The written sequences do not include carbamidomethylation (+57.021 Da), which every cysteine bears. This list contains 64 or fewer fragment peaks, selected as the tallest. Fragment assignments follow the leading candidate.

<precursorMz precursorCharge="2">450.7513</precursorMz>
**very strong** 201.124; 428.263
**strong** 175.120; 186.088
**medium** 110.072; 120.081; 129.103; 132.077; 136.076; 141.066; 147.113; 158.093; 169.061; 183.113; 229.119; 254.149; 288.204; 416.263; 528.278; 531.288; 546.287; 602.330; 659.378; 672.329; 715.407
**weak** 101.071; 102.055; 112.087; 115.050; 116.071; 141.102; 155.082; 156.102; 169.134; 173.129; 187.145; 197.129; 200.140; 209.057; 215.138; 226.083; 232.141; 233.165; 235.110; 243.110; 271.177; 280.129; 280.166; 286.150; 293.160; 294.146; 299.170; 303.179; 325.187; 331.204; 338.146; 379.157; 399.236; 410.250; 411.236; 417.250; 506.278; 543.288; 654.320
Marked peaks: y1 = 175.120 | y2 = 303.179 | y3 = 416.263 | y4 = 531.288 | y5 = 602.330 | y6 = 715.407 | b2 = 186.088 | b3 = 299.170 | y2-NH3 = 286.150 | y3-NH3 = 399.236 | b2-NH3 = 169.061 | a2 = 158.093 | a3 = 271.177 | immonium Q = 101.071 | immonium R-NH3 = 112.087
Hits:
1) ANLADLQR (90%)
Molecular formula: C37H65N13O13 | Monoisotopic mass: 899.4825 Da | Mass error: +6.2 ppm | Explained intensity: 29% | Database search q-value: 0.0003 | Residues whose order the peaks leave open: A1-N2

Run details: Sample: Neurospora crassa. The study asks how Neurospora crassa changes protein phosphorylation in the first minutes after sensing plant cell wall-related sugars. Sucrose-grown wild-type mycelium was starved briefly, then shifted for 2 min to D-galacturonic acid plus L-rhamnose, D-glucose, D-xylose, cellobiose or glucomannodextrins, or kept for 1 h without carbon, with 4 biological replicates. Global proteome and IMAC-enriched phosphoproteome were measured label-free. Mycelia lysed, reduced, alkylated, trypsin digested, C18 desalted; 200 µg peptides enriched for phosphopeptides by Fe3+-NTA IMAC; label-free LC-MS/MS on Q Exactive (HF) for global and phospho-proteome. Experimental condition: strain: FGSC 2489; genotype: wild type; medium: Vogel's salts, pre-grown on 2% sucrose; treatment: D-xylose; dose: 2 mM; time: 2 minute. Protease: trypsin.